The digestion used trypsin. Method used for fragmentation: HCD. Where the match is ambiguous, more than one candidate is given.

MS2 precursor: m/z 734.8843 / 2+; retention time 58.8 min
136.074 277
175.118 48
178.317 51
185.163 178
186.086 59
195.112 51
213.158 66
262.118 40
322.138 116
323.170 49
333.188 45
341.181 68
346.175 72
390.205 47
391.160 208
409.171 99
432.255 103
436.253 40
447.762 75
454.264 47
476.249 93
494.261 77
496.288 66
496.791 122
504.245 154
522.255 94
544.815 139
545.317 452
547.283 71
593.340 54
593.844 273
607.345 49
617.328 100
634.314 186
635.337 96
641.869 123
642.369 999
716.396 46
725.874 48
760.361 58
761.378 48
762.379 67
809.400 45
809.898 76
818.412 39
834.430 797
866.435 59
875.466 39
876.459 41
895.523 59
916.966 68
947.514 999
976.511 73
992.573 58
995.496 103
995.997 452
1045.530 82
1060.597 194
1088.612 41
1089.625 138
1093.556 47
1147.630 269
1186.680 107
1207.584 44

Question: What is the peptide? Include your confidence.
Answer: TGYSILVTSDVSAR
Est. probability: 99%
Other contenders: -

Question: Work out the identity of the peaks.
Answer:
947.514 → y9
834.430 → y8
136.074 → Imm-Y
1147.630 → y11
391.160 → b4-H2O
1060.597 → y10
634.314 → y6
185.163 → LV-CO internal
504.245 → b5-H2O
322.138 → b3
432.255 → y4
617.328 → b6-H2O
409.171 → b4
635.337 → b6
522.255 → b5
494.261 → a5
547.283 → y5
213.158 → LV internal
607.345 → a6
725.874 → precursor-H2O^2+
175.118 → y1
716.396 → b7-H2O
333.188 → y3

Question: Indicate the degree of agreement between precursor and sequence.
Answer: By calculation the m/z is 734.8857, which means an error of -2.0 ppm.

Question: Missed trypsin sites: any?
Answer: No missed sites.

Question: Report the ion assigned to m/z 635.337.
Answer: m/z 635.337: b6, the first 6 residues (TGYSIL), charge 1+.